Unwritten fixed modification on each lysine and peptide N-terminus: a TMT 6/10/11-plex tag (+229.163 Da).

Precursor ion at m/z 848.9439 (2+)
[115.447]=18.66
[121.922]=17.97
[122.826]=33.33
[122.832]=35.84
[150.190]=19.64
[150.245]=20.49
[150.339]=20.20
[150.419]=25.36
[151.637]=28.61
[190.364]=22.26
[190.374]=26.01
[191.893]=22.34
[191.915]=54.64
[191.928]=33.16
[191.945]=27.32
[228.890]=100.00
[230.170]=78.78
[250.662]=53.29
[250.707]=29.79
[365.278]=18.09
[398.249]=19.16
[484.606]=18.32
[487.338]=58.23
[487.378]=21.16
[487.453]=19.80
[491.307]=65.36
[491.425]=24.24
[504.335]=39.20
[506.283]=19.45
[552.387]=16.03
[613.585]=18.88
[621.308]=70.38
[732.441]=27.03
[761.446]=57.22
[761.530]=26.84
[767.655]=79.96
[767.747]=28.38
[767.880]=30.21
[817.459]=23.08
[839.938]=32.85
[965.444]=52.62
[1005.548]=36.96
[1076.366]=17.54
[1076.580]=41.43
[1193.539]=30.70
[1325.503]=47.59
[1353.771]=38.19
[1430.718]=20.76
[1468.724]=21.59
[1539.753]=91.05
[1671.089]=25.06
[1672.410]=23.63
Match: FEDAASDVEAGK
Estimated probability: 0.90
PTMs: only the fixed ones | Chemical formula: C68[13C]8H119N15[15N]2O26 | Monoisotopic mass: 1695.8721 Da | Mass error: +0.7 ppm | Matched intensity: 22% | Backbone bonds with an ion: 5 of 11 | Neutral mass: 1695.873 Da
Annotated peaks:
| m/z | ion |
|---|---|
| 504.335 | y3 |
| 732.441 | y5 |
| 1005.548 | y8 |
| 1076.580 | y9 |
| 506.283 | b2 |
| 621.308 | b3 |
| 965.444 | b7 |
| 839.938 | prec-18^2 |
| 230.170 | tag ion |

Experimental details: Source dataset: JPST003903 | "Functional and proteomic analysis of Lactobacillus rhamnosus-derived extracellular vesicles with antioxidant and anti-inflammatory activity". The sample is from Lacticaseibacillus rhamnosus. The peptides result from digestion with trypsin. Precursors were fragmented using HCD.